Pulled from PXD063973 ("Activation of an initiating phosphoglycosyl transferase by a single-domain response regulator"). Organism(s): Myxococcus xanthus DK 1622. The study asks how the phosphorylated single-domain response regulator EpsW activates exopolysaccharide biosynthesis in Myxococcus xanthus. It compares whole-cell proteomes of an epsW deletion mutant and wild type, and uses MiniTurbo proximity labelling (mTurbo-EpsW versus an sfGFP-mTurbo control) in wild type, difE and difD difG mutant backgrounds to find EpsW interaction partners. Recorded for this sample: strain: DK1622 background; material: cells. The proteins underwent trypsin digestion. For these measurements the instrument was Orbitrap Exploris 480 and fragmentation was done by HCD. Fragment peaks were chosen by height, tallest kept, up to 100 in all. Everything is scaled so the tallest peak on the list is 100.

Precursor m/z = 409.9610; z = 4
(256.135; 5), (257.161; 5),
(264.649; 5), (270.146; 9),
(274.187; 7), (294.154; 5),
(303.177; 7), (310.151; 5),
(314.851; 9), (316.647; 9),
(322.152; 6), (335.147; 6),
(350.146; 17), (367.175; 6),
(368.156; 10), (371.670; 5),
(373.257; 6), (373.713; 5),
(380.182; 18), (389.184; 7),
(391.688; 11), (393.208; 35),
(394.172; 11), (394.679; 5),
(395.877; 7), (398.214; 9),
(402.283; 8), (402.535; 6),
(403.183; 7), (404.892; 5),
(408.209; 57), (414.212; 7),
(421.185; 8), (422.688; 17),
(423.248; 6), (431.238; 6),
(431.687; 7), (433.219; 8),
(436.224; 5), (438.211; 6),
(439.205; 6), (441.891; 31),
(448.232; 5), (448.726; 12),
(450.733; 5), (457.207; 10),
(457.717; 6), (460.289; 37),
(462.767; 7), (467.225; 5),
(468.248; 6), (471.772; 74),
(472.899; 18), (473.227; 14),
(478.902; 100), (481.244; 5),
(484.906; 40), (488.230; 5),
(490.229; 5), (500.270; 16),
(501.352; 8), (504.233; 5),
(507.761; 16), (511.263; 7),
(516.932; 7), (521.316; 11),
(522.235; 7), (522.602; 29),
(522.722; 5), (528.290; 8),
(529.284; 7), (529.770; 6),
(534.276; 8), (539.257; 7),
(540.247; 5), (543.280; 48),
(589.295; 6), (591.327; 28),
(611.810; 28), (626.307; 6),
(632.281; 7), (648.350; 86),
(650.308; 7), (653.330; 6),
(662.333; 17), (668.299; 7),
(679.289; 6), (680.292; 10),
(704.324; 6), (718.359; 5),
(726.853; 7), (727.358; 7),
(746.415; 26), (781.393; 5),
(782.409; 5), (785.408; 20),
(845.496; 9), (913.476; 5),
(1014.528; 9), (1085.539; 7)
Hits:
  AIETHATQHGMSVVR - confident
Mods: none; Calculated monoisotopic mass: 1635.8151 Da; Precursor error: -0.1 ppm; Share of listed intensity explained: 45%; Bond coverage: 13 of 14; From protein: Methionine aminopeptidase (map, Q1CWM6); Location: 232-246; Taxon: Myxococcus xanthus; Order not shown by the fragments: V14-R15
Ions assigned: 648.350 [y6] | 408.209 [y11^3] | 543.280 [y10^2] | 484.906 [y13^3] | 460.289 [y4] | 393.208 [y7^2] | 441.891 [y12^3] | 522.602 [y14^3] | 591.327 [y5] | 611.810 [y11^2] | 785.408 [y7] | 350.146 [int(ETH-18)] | 662.333 [y12^2] | 507.761 [y9^2] | 448.726 [y8-17^2] | 368.156 [int(ETH)] | 727.358 [y13^2 isotope] | 274.187 [y2] | 726.853 [y13^2] | 373.257 [y3] | 367.175 [int(TQH)] | 438.211 [int(HATQ)] | 653.330 [y12-18^2] | 448.232 [y8-18^2] | 257.161 [y2-17] | 310.151 [int(THA)] | 481.244 [int(IETH)] | 913.476 [y8]
Looks chimeric with: RPSGPMVVVKR [z=3] - 398.214 [b4] | 402.283 [y3] | 501.352 [y4] | 626.307 [b6]